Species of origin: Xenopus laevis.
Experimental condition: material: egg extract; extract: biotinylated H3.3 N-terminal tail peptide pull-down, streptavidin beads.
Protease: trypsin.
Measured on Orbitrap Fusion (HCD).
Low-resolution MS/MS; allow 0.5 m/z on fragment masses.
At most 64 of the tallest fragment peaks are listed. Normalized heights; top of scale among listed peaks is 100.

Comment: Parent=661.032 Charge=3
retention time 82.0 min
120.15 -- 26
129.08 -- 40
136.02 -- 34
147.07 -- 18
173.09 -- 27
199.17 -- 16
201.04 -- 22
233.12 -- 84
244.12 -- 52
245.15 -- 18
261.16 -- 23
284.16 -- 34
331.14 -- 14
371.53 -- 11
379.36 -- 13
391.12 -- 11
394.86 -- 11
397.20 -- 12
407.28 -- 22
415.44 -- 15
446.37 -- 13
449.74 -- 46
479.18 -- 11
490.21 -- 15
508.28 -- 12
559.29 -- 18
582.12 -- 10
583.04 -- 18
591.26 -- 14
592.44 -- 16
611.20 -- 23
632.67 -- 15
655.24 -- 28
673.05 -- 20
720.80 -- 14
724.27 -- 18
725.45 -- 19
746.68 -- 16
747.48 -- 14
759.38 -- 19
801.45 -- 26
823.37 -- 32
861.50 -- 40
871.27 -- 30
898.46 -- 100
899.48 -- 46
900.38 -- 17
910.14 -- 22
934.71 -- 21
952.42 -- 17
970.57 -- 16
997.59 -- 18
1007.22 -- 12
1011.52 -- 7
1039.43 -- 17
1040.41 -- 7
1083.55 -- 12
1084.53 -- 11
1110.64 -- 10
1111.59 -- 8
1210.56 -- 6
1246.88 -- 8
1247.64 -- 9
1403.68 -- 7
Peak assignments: 147.07 [y1+] | 244.12 [y2+] | 391.12 [y3+] | 801.45 [y7+] | 898.46 [y8+] | 449.74 [y8++] | 997.59 [y9+] | 1110.64 [y10+] | 1247.64 [y11+] | 934.71 [y16++] | 261.16 [b2+] | 871.27 [b7+] | 1083.55 [b9+] | 129.08 [y1-H2O+] | 233.12 [a2+] | 591.26 [y5+ or b10++] | 655.24 [p-H2O+++] | 120.15 [imm F] | 899.48 [y8+ M+1] | 1111.59 [y10+ M+1]
Top candidate: IFTDEQHLVPPLVTFPK - very high
Mods: none | Elemental formula: C95H145N21O25 | Monoisotopic mass: 1980.0720 Da | Share of listed intensity explained: 46% | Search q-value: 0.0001 | Protein: protein SSUH2 homolog isoform X1 (ssuh2.L, A0A1L8GPH4) | Residues: 347-363 | Organism: Xenopus laevis | Order taken from the database: T3-Q6, P11-T14